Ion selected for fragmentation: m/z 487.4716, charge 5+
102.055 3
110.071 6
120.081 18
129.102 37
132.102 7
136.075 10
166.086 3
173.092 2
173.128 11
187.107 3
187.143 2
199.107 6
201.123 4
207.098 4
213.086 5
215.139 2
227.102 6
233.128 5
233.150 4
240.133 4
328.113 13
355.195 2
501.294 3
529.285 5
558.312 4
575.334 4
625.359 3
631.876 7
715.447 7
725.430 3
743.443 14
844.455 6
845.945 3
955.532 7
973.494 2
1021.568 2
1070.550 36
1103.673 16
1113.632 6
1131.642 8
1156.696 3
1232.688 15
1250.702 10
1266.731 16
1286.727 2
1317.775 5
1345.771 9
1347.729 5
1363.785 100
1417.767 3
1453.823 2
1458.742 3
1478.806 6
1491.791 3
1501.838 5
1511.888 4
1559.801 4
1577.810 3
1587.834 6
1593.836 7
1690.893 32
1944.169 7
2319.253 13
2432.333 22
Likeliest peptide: PEKKLFPDDPYKKARQKMTL
Reliability: secure
Mods: none | Chemical formula: C111H181N29O30S | Error: -1.4 ppm | Matched intensity: 61% | Backbone bonds with an ion: 11 of 19 | Protein match: Glutathione S-transferase omega-1 (Gsto1, O09131) | Location: 98-117 | Precursor neutral mass: 2432.322 Da
What each peak is:
102.055 3 immonium E
110.071 6 ?
120.081 18 immonium F
129.102 37 ?
132.102 7 y1
136.075 10 immonium Y
166.086 3 ?
173.092 2 ?
173.128 11 ?
187.107 3 ?
187.143 2 ?
199.107 6 a2
201.123 4 ?
207.098 4 ?
213.086 5 internal-PD
215.139 2 y2-H2O
227.102 6 b2
233.128 5 ?
233.150 4 y2
240.133 4 ?
328.113 13 internal-PDD
355.195 2 b3
501.294 3 ?
529.285 5 ?
558.312 4 ?
575.334 4 ?
625.359 3 y10-NH3²⁺
631.876 7 ?
715.447 7 a6
725.430 3 b6-H2O
743.443 14 b6
844.455 6 ?
845.945 3 y14²⁺
955.532 7 b8
973.494 2 ?
1021.568 2 ?
1070.550 36 b9
1103.673 16 y9
1113.632 6 ?
1131.642 8 ?
1156.696 3 ?
1232.688 15 ?
1250.702 10 ?
1266.731 16 y10
1286.727 2 ?
1317.775 5 ?
1345.771 9 y11-H2O
1347.729 5 ?
1363.785 100 y11
1417.767 3 ?
1453.823 2 ?
1458.742 3 b12
1478.806 6 y12
1491.791 3 ?
1501.838 5 ?
1511.888 4 ?
1559.801 4 ?
1577.810 3 ?
1587.834 6 ?
1593.836 7 y13
1690.893 32 y14
1944.169 7 ?
2319.253 13 y19-NH3
2432.333 22 ?

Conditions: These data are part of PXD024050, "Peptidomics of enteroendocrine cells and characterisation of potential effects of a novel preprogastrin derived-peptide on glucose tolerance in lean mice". Organism: Mus musculus. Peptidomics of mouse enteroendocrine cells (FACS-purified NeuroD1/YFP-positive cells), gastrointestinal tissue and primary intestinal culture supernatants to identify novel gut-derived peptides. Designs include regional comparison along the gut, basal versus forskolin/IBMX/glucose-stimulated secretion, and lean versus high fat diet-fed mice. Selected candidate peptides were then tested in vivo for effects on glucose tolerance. Keep in mind that nobody digested this sample with a protease before measuring it. Instrument for these spectra: Q Exactive.